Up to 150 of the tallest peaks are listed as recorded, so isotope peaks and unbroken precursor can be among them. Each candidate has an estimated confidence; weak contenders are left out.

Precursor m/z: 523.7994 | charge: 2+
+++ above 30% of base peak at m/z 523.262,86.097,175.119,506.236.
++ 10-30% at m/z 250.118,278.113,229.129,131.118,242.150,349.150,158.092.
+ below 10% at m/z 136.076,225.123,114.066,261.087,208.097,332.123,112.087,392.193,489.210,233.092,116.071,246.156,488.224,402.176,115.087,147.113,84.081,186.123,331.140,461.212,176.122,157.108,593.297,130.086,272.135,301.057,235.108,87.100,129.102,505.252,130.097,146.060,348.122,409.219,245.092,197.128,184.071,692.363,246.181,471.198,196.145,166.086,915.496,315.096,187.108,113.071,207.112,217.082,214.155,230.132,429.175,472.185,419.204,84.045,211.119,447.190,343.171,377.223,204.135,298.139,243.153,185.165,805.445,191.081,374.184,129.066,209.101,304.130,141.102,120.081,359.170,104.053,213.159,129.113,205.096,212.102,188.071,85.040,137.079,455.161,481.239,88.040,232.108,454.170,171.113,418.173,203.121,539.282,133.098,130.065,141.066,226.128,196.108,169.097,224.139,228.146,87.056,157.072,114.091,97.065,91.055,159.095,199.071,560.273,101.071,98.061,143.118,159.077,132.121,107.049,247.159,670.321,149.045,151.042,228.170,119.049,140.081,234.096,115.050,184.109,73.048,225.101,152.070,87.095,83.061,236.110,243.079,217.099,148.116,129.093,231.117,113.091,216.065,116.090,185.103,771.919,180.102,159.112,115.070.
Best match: IQIVSEMVK, 99%
Mods: none | Precursor error: +0.1 ppm | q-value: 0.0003 | Source protein: ATP synthase subunit delta (atpH, A0A0B6A7Z2) | Protein positions: 86-94 | Organism: Priestia megaterium | Measured neutral mass: 1045.584 Da | Order taken from the database: I1-Q2, S5-E6
Interpreted peaks: imm(E-H2O) (84.045) | imm(K-NH3) (84.081) | imm(L/I) (86.097) | imm(L/I) isotope (87.100) | imm(Q) (101.071) | imm(M) (104.053) | y_1-H2O+ (129.102) | y_1-NH3+ (130.086) | y_1+ (147.113) | y_1+ isotope (148.116) | a_2+ (214.155) | b_2-H2O+ (224.139) | b_2-NH3+ (225.123) | b_2-NH3+ isotope (226.128) | y_2-H2O+ (228.170) | b_2+ (242.150) | b_2+ isotope (243.153) | y_2+ (246.181) | int(SEM) (348.122) | y_3+ (377.223) | int(VSEM) (447.190) | y_5+ (593.297) | y_6+ (692.363) | y_7+ (805.445) | y_8-H2O+ (915.496)

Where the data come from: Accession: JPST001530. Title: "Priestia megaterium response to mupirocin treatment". Taxonomy: Priestia megaterium NBRC 15308 = ATCC 14581. Sample conditions: strain: NBRC 15308 (ATCC 14581). Protein digestion was performed with trypsin. Instrument | Q Exactive.